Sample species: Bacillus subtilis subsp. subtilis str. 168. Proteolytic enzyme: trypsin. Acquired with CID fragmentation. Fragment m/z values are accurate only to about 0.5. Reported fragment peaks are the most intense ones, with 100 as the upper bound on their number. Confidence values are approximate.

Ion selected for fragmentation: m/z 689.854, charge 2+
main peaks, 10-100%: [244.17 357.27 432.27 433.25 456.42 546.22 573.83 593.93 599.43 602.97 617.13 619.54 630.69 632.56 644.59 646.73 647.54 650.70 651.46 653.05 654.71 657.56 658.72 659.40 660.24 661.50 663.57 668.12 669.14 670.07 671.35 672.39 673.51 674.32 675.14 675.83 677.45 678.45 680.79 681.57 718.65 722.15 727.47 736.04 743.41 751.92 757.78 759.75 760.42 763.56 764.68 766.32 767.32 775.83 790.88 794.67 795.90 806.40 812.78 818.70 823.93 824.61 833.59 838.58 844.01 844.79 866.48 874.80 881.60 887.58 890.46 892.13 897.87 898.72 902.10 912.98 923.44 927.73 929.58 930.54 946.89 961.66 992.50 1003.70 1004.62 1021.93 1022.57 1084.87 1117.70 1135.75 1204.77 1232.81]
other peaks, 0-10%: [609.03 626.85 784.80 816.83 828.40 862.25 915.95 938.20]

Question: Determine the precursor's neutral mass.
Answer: The m/z less the proton mass (1.00728), all multiplied by 2, is 1377.693 Da.

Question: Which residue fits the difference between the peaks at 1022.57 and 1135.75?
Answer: gap=113.18; residue=leucine or isoleucine (L/I); residue mass=113.08

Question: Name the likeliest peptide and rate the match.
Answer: [Carbamyl]-MSNGLDVYVLPK (90%)

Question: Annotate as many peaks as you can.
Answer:
244.17 → b2-18 or y2
357.27 → y3
433.25 → b4
456.42 → y4
546.22 → b5
602.97 → y11^2
619.54 → y5
680.79 → precursor-18^2
718.65 → y6
743.41 → b7-17
760.42 → b7
833.59 → y7
923.44 → b8
1003.70 → y9
1004.62 → y9 M+1
1022.57 → b9
1117.70 → y10
1135.75 → b10
1204.77 → y11

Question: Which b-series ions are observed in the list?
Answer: b4, b5, b7, b8, b9 and b10.

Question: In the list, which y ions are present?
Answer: y3, y4, y5, y6, y7, y9, y10 and y11.

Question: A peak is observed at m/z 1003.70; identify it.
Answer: The peak at m/z 1003.70 is y9: the last 9 residues (GLDVYVLPK), charge 1+.

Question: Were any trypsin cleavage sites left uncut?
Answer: The peptide contains none.